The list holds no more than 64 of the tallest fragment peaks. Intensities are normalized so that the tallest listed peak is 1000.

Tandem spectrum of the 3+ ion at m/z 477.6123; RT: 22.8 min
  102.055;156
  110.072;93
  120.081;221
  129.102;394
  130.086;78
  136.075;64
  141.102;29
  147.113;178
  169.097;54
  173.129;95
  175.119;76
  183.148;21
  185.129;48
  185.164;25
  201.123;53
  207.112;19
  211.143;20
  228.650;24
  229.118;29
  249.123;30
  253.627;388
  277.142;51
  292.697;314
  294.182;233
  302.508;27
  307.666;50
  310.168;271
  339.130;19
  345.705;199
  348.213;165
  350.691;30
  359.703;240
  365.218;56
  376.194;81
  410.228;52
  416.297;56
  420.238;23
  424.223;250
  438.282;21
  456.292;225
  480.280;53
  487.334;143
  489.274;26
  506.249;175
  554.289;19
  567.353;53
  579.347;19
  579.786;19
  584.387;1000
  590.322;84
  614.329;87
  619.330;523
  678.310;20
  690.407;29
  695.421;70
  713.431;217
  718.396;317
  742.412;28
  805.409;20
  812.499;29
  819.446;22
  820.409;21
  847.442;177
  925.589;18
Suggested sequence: HRPDLVEPALRK (0.99)
Precursor mass error: -0.2 ppm | Explained intensity: 73% | Backbone bonds with an ion: 7 of 11 | Protein: NADP-dependent oxidoreductase domain-containing protein (A0A7M6W5M5) | Location: 113-124 | Protein's organism: Nasonia vitripennis
Labelled peaks: 102.055 immonium E, 110.072 immonium H, 129.102 y1-H2O, 130.086 y1-NH3, 141.102 internal-PA-CO, 147.113 y1, 169.097 internal-PA, 185.129 internal-AL, 201.123 internal-DL-CO, 229.118 internal-DL, 253.627 b4^2, 277.142 b2-NH3, 292.697 y5^2, 310.168 b5^2, 348.213 y6-H2O^2, 359.703 b6^2, 416.297 y3, 424.223 b7^2, 438.282 internal-PALR, 487.334 y4, 506.249 b4, 584.387 y5, 619.330 b5, 690.407 a6, 695.421 y6-H2O, 713.431 y6, 718.396 b6, 812.499 y7, 819.446 a7, 847.442 b7, 925.589 y8
Probable second peptide in the scan: FSQTIGGSR, charge 2, m/z 476.75; its peaks: 175.119 y1, 376.194 y4, 489.274 y5, 590.322 y6, 805.409 y8

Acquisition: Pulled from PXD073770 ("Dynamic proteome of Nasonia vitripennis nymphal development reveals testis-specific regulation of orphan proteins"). Organism: Nasonia vitripennis. The digesting enzyme was trypsin. The spectra were recorded on Q Exactive HF.